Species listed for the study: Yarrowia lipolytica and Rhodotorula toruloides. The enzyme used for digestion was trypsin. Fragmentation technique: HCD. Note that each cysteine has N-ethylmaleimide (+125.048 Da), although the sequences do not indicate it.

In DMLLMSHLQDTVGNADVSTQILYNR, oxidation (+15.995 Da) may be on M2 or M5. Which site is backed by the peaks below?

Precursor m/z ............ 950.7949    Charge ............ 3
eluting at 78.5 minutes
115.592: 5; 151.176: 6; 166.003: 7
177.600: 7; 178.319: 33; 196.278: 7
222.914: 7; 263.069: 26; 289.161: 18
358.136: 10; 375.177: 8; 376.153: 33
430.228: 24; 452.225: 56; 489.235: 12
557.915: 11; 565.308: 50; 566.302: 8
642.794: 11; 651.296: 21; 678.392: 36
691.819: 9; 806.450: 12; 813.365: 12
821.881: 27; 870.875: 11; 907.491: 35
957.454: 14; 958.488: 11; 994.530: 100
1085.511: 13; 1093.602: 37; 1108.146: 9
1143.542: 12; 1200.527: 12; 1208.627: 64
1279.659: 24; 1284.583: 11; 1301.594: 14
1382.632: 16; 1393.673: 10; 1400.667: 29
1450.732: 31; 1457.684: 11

The modification is placed on M2, which gives DM[Oxidation]LLMSHLQDTVGNADVSTQILYNR. Putting the modification on M2 matches b2 at 263.069, b3 at 376.153 and b4 at 489.235; putting it on M5 does not.

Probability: 99%
What each peak is: 994.530: y8, 1208.627: y10, 452.225: y3, 565.308: y4, 1093.602: y9, 678.392: y5, 907.491: y7, 376.153: b3, 1450.732: y13, 1400.667: b12, 821.881: b15++, 263.069: b2, 1279.659: y11, 430.228: int(STQI), 651.296: b11++, 289.161: y2, 1382.632: b12-H2O, 1301.594: b11, 957.454: b8, 1085.511: b9, 1200.527: b10, 813.365: b15-NH3++, 1143.542: b21++, 489.235: b4, 806.450: y6, 870.875: b16-NH3++, 1457.684: b13, 358.136: int(GNAD), 1393.673: b13-CH4SO, 691.819: b12-H2O++